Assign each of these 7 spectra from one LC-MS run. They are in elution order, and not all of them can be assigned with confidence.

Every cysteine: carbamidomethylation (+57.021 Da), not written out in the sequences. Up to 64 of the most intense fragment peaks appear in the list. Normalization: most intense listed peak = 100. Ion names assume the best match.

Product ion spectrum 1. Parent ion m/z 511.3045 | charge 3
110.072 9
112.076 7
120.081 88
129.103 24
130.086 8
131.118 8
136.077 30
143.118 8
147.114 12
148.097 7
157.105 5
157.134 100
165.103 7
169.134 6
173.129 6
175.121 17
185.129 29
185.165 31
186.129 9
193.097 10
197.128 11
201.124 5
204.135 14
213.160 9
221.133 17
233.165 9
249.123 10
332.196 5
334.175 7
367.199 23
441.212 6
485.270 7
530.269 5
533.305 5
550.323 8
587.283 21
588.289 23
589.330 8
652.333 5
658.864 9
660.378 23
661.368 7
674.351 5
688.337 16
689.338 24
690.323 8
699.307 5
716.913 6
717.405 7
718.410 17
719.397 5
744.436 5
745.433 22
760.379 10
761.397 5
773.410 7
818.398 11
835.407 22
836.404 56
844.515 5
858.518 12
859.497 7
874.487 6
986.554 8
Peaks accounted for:
147.114: y1 +K
745.433: y7
858.518: y8 +L
986.554: y9 +Q
550.323: y10++ +I
660.378: y12++ +GY
716.913: y13++ +L
213.160: b2 +VL
129.103: y1-H2O
130.086: y1-NH3
201.124: y2-NH3
485.270: y9-NH3++
185.165: a2
136.077: imm Y
Hits:
1) VLGYIQLGQK(me2)EGAK [85%]
2) another sequence or form [15%]
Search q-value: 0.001; Source protein: Aldehyde dehydrogenase X, mitochondrial (ALDH1B1, P30837); Species: Homo sapiens

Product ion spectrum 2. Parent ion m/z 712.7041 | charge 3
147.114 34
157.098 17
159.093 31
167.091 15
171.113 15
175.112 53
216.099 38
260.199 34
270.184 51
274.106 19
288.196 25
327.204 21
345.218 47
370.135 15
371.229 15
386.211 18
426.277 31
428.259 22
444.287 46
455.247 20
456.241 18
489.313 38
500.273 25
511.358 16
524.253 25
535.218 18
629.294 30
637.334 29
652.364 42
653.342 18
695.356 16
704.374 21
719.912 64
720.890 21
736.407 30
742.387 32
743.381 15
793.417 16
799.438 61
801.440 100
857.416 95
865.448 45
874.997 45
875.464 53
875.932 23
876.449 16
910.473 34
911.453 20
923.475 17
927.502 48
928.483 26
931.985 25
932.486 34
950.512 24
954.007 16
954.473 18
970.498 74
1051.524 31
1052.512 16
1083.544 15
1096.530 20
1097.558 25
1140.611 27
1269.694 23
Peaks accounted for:
147.114: y1 +K
260.199: y2 +L
489.313: y4 +TQ
652.364: y5 +Y
799.438: y6 +F
927.502: y7 +Q
719.912: y12++
801.440: y13++ +Y
274.106: b3 +GDT
535.218: b5 +NF
1096.530: b10
371.229: y3-NH3
910.473: y7-NH3
455.247: y7-H2O++
923.475: y15-NH3++
370.135: b4-H2O
Hits:
1) GDTNFYGK(me2)QGIQFYTQLK [35%]
2) another sequence or form [65%]

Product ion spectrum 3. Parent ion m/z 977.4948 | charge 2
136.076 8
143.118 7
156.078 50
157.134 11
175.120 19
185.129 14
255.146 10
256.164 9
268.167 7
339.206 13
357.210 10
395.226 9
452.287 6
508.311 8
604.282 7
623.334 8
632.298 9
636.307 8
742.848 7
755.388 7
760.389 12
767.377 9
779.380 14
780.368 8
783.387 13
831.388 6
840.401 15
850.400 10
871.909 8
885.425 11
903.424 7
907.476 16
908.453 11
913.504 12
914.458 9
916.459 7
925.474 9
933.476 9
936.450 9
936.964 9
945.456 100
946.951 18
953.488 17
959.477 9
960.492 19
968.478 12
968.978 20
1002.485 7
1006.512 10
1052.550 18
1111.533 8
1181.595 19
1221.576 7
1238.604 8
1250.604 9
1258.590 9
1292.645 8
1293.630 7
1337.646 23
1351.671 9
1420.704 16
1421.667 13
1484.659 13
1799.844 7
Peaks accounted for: no ion series assigned
Hits: unassigned

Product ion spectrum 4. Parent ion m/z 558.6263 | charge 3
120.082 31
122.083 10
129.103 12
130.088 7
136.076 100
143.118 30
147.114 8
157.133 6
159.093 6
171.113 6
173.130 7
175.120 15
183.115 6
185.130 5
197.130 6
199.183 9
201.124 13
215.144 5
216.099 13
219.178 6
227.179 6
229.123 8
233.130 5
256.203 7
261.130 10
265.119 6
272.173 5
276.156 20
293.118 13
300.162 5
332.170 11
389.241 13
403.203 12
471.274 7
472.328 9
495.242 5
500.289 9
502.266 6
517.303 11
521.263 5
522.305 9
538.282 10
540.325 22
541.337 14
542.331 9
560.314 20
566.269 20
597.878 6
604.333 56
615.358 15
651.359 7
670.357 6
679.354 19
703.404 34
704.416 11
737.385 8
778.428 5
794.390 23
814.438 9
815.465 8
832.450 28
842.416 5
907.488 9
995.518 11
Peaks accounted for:
276.156: y2 +K(me)D
389.241: y3 +L
517.303: y4 +Q
604.333: y5 +S
703.404: y6 +V
832.450: y7 +E
995.518: y8 +Y
261.130: b2 +M(ox)L
332.170: b3 +A
403.203: b4 +A
566.269: b5 +Y
679.354: b6 +L
842.416: b7 +Y
814.438: y7-H2O
197.130: b2-CH4SO
615.358: b6-CH4SO
233.130: a2
651.359: a6
157.133: LA-CO internal
185.130: LA internal
216.099: SQ internal
256.203: LK(me) internal
265.119: YE-CO internal
293.118: YE internal
136.076: imm Y
Hits:
1) M(ox)LAAYLYEVSQLK(me)D [70%]
2) M(ox)LAAYLYEVSQLKD(me) [20%]
The fragments leave the site open.
Source protein: Cytosolic non-specific dipeptidase (CNDP2, Q96KP4); Species: Homo sapiens

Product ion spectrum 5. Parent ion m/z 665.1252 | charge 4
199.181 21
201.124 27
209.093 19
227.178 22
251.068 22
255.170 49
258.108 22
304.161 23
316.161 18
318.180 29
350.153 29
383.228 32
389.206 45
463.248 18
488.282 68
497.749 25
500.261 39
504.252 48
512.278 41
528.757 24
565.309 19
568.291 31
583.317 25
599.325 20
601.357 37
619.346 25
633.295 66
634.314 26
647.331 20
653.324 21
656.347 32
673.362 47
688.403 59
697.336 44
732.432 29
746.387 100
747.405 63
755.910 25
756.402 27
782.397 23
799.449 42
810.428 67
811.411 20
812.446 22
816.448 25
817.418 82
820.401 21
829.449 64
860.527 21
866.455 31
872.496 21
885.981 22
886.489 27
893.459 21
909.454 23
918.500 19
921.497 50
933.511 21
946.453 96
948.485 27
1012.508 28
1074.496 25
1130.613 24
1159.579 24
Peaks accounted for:
318.180: y3 +NGK
389.206: y4 +A
488.282: y5 +V
601.357: y6 +I
688.403: y7 +S
816.448: y8 +Q
565.309: y11++ +EIA
316.161: b3 +FPA
829.449: b14++
885.981: b15++ +I
921.497: b16++ +A
512.278: b5-H2O
656.347: b11-NH3++
755.910: b13-H2O++
756.402: b13-NH3++
886.489: precursor+++
383.228: PALT internal
Hits:
1) FPALTQEQK(me2)KELSEIAQSIVANGK [20%]
2) FPALTQEQKK(me2)ELSEIAQSIVANGK [20%]
3) another sequence or form [60%]
The fragments leave the site open.

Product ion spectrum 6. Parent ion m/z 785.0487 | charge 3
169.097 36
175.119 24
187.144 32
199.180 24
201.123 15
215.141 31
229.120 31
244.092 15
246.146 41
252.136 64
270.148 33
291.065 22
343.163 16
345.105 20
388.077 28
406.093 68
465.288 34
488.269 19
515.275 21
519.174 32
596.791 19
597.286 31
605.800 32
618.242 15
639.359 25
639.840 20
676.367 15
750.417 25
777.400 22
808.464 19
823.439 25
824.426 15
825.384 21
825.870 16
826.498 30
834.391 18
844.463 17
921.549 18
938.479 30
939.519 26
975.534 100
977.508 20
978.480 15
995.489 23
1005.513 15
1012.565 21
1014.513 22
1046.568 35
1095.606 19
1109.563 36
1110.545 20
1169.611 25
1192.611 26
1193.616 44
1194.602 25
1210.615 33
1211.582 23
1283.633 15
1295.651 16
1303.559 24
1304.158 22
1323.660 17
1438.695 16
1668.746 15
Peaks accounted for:
175.119: y1 +R
750.417: y6
975.534: y8 +PQ
488.269: y8++
1046.568: y9 +A
1193.616: y10 +F
291.065: b2 +(fo)-DM(ox)
406.093: b3 +D
519.174: b4 +L
618.242: b5 +V
229.120: y4-NH3++
515.275: y9-NH3++
388.077: b3-H2O
343.163: EVN internal
Hits:
1) (fo)-DM(ox)DLVEVNEAFAPQYLAVER [40%]
2) another sequence or form [60%]

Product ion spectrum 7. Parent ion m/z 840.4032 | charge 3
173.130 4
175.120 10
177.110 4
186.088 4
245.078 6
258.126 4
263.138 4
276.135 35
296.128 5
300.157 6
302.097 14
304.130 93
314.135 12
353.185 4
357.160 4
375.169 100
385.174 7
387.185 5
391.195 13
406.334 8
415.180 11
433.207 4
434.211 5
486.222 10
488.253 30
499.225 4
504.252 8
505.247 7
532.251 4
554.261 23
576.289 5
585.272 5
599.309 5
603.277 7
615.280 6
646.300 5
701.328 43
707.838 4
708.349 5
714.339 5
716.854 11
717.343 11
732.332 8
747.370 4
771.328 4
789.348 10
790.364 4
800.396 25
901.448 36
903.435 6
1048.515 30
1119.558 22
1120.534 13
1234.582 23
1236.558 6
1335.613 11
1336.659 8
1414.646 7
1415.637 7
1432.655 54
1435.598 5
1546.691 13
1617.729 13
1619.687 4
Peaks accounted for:
175.120: y1 +R
391.195: y3 +SE
554.261: y4 +Y
701.328: y5 +F
800.396: y6 +V
901.448: y7 +T
1048.515: y8 +F
1119.558: y9 +A
1234.582: y10 +D
1335.613: y11 +T
716.854: y12++ +P
304.130: b3 +(fo)-AGF
375.169: b4 +A
488.253: b5 +L
603.277: b6 +D
732.332: b7 +E
789.348: b8 +G
1415.637: y12-NH3
707.838: y12-H2O++
357.160: b4-H2O
585.272: b6-H2O
771.328: b8-H2O
276.135: a3
186.088: AN internal
245.078: DE internal
296.128: PTD-H2O internal
300.157: ALD internal
302.097: DEG internal
314.135: PTD internal
385.174: PTDA internal
Hits:
1) (fo)-AGFALDEGIANPTDAFTVFYSER [90%]
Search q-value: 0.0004; Source protein: Aminoacylase-1 (ACY1, Q03154); Species: Homo sapiens

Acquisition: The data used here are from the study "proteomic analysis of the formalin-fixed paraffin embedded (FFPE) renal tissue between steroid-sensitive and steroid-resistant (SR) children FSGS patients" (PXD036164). Sample: Homo sapiens. Experimental condition: material: kidney biopsy, formalin-fixed paraffin-embedded; clinical group: focal segmental glomerulosclerosis (children). Peptides were generated by digestion with trypsin. Fragmentation was carried out by HCD, with Q Exactive HF as the instrument.